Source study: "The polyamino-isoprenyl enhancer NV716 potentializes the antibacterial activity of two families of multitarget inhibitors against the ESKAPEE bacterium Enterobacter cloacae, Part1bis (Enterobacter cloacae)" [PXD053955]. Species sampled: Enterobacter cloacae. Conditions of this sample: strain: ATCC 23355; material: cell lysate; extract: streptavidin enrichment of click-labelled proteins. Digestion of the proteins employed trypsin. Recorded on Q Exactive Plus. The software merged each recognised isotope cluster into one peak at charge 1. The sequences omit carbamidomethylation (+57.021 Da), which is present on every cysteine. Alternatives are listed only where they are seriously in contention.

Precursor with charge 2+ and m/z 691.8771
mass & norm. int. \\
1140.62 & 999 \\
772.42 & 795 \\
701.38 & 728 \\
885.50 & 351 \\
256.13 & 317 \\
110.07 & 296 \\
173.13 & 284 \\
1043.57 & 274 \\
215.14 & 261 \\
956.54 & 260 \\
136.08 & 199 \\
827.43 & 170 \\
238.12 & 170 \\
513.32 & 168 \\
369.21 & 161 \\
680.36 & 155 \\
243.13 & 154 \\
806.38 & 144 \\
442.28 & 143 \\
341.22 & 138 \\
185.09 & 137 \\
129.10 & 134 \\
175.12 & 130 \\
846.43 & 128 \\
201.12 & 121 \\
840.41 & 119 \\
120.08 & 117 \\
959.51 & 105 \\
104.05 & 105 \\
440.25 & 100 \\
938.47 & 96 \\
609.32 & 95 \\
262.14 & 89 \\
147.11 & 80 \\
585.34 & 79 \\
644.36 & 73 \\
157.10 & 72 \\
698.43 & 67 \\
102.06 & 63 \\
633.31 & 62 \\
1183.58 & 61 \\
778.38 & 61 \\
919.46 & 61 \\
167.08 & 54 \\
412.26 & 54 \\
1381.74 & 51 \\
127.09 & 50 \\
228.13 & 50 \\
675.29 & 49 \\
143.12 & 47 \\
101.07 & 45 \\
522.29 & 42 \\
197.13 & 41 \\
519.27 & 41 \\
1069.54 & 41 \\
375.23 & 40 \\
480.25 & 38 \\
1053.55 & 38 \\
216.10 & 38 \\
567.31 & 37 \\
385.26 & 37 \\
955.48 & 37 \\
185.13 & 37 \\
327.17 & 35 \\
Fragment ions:
102.06,immonium E
104.05,immonium M
157.10,PS-28 internal
167.08,PS-18 internal
175.12,y1
185.09,PS internal
185.13,AL internal
215.14,a2
238.12,PSA-18 internal
243.13,b2
256.13,PSA internal
369.21,PSAL internal
385.26,y3
440.25,PSALA internal
442.28,y4
480.25,b5-18
513.32,y5
522.29,y11(2+)
644.36,y6
701.38,y7
772.42,y8
885.50,y9
956.54,y10
1043.57,y11
1140.62,y12
Match: LEPSALAGMAGPLR
P(correct): 99%
Not ruled out: none
Calculated mass: 1381.7388 Da; Explained intensity: 61%; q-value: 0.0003; Protein: D-serine dehydratase (dsdA, A0AB37VNS2); Protein positions: 383-396; Neutral mass: 1381.740 Da; Residues the ladder does not order: L1-E2, P12-L13